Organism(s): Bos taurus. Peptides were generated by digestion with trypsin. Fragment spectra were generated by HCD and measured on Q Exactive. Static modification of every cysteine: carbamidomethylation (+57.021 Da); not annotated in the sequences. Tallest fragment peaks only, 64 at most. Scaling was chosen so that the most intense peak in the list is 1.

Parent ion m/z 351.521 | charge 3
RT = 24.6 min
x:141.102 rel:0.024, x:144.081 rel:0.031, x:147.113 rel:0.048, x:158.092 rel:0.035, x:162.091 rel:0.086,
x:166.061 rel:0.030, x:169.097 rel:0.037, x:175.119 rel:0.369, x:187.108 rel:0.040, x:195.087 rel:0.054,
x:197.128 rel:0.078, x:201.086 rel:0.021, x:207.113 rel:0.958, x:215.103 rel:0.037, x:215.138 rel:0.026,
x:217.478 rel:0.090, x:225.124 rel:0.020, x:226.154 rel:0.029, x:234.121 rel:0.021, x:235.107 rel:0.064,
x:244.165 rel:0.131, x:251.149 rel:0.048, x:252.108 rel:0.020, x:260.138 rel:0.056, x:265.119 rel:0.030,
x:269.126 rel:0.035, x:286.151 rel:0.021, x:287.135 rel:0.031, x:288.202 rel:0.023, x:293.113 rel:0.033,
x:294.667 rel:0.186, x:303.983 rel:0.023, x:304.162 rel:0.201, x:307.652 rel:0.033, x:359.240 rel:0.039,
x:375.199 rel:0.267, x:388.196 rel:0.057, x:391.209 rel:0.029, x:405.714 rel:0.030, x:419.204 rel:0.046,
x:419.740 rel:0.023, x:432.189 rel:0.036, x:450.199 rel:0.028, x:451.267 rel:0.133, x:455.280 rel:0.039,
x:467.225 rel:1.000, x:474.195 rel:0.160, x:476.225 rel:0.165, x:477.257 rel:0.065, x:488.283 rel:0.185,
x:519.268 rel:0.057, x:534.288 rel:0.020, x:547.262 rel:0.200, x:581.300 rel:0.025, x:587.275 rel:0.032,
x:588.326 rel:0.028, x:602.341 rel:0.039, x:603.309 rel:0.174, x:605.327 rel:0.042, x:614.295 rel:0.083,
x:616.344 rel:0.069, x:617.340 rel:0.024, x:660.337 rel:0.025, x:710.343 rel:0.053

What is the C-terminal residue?
R, that is, arginine.

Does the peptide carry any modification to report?
None to report.

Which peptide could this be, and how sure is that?
1) ELGHGALAER (99%)

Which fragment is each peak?
y1	175.119
y2	304.162
y3	375.199
y4	488.283
y6	616.344
y8^2+	405.714
y1-17	158.092
y2-18	286.151
y2-17	287.135
b2-18	225.124
b4-18	419.204
b5-18	476.225
b6-18	547.262
a2	215.138
internal GHG	252.108

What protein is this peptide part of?
Polyribonucleotide nucleotidyltransferase 1, mitochondrial (PNPT1, A0AAA9T7E7), residues 434 to 443.

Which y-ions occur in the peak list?
y1, y2, y3, y4, y6 and y8.